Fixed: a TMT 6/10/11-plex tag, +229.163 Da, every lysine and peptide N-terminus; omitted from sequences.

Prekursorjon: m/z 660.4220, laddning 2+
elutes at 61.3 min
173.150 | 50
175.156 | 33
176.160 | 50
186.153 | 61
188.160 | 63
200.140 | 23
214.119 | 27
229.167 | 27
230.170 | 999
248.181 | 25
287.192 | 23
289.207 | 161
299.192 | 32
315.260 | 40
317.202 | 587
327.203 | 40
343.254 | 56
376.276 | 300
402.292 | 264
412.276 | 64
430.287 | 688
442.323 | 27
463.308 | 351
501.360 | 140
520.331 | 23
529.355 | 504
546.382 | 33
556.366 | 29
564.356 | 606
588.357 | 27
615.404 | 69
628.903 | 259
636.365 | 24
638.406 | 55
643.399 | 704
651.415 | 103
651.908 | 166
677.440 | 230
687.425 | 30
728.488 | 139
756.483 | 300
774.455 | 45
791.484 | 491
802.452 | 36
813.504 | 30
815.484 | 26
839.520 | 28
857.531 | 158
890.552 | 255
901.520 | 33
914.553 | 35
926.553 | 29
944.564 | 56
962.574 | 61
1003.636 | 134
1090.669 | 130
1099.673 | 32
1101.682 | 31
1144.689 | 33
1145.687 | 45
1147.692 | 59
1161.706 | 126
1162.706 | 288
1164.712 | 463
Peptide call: SLVNITSK
Estimated confidence: 99%
Monoisotopic mass: 1318.8226 Da
Measured neutral mass: 1318.829 Da
Assignments: tag ion (230.170), b4 (643.399), b2 (430.287), y3 (564.356), b1 (317.202), b3 (529.355), y5 (791.484), y2 (463.308), y1 (376.276), b5 (756.483), a2 (402.292), y6 (890.552), y4 (677.440), parent-NH3²⁺ (651.908), a1 (289.207), b6 (857.531), a3 (501.360), a5 (728.488), y7 (1003.636), parent-H2O²⁺ (651.415), a4 (615.404), b2-H2O (412.276), b7 (944.564), y5-NH3 (774.455), LVN internal (327.203), b7-H2O (926.553), b6-H2O (839.520), VN internal (214.119)

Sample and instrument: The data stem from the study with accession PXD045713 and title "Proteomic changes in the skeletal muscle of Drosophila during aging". Sample origin: Drosophila melanogaster. Sample details: run type: fraction series; strain: w1118; material: thorax (skeletal muscle), male; mixed conditions: age 1 week and 8 weeks; fraction: 9. The peptides come from proteins digested with trypsin. Recorded with HCD fragmentation (instrument: Orbitrap Fusion).